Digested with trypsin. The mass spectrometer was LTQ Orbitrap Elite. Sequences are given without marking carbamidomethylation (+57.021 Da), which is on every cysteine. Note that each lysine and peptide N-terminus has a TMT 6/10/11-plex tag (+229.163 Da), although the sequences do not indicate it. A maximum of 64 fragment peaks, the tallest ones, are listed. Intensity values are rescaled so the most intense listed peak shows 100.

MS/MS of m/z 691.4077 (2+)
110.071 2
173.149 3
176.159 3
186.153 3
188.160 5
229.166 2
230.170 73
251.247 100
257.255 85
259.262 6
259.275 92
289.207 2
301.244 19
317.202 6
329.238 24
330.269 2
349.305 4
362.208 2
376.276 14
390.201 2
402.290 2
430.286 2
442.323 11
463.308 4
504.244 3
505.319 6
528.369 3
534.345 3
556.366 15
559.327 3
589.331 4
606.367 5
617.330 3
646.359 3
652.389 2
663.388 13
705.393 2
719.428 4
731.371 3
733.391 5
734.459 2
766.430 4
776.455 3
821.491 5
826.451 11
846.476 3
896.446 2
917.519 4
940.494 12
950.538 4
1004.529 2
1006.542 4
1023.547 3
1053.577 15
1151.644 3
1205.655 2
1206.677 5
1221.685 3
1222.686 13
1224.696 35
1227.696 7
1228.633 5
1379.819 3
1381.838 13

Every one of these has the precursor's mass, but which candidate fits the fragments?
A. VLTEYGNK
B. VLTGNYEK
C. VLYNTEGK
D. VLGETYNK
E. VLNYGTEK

Answer: E

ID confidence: very high, 99%
Fragment annotation:
mz,ion
230.170,intact tag
329.238,b1
301.244,a1
556.366,b3
1053.577,y7
376.276,y1
663.388,y4
940.494,y6
826.451,y5
442.323,b2
505.319,y2
606.367,y3
1006.542,b7
719.428,b4
646.359,y4-NH3
776.455,b5
528.369,a3